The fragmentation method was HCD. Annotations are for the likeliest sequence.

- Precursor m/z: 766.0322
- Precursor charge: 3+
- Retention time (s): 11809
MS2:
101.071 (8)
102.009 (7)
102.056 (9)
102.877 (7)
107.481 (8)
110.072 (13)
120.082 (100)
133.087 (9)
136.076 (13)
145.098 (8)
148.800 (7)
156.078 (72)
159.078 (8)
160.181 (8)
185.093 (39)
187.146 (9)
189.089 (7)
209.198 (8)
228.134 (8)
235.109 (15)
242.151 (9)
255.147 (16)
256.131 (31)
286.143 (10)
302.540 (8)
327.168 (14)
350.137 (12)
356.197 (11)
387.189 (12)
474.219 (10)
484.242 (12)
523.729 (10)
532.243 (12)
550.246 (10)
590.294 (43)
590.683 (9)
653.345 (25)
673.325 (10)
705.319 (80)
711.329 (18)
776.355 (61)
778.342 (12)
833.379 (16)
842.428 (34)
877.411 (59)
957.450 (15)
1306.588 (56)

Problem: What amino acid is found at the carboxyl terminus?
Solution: H, histidine.

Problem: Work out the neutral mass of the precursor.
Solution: That works out to 2295.075 Da: (m/z − 1.00728) × 3.

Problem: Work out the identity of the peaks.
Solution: 156.078 -> y1 +H | 255.147 -> y2 +V | 356.197 -> y3 +T | 590.294 -> y5 +SF | 705.319 -> y6 +N(deam) | 776.355 -> y7 +A | 877.411 -> y8 +T | 159.078 -> b2 +TG | 387.189 -> b4 +LD | 474.219 -> b5 +S | 842.428 -> b9 | 957.450 -> b10 +D | 1306.588 -> b13 +FSD | 711.329 -> b8-H2O | 185.093 -> internal SP | 235.109 -> internal FS | 256.131 -> internal PTG | 286.143 -> internal GLD | 350.137 -> internal DFS | 484.242 -> internal PTGID | 110.072 -> imm(H) | 120.082 -> imm(F)

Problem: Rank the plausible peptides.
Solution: TGLDSPTGIDFSDITAN(deam)SFTVH
Confidence: 99%

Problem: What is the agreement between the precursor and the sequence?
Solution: The calculated m/z comes out at 766.0254, for an error of +8.9 ppm.

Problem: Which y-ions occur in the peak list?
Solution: y1, y2, y3, y5, y6, y7 and y8.